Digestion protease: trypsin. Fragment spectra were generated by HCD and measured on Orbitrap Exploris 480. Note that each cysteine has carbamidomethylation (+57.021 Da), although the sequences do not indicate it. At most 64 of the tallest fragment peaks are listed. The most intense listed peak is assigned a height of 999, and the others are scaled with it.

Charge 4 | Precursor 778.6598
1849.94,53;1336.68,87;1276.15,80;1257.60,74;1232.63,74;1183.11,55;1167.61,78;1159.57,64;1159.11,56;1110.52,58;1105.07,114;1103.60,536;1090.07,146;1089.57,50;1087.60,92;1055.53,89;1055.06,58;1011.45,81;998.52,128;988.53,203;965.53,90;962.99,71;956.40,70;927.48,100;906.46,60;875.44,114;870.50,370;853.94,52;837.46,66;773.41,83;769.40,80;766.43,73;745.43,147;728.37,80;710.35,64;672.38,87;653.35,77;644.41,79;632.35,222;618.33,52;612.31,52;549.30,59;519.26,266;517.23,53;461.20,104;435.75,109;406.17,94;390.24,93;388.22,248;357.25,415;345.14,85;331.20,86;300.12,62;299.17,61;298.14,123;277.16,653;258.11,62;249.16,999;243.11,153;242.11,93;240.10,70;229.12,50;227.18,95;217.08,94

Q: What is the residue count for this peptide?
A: 27 residues.

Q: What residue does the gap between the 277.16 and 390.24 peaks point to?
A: The match is leucine or isoleucine (L/I): gap 113.08, residue mass 113.08.

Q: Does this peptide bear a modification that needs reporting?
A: Nope.

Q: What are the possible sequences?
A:
1) YLIATSEQPIAAFHRDEWLPESSLPIK (confidence 99%)

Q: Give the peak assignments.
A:
357.25  y3 +PIK
644.41  y6 +SSL
870.50  y8 +PE
435.75  y8^2+
853.94  y14^2+
927.48  y15^2+ +F
962.99  y16^2+ +A
998.52  y17^2+ +A
1055.06  y18^2+ +I
1103.60  y19^2+ +P
1167.61  y20^2+ +Q
277.16  b2 +YL
390.24  b3 +I
906.46  b8
710.35  b18^3+
1159.11  y20-NH3^2+
249.16  a2
217.08  int(SE)
227.18  int(LI)
240.10  int(EQ-H2O)
258.11  int(EQ)
345.14  int(SEQ)
Likely co-fragmented peptide: LDNQVLFYIYNR (2+), giving b2 229.12, y5 728.37, y6 875.44, y7 988.53, y8 1087.60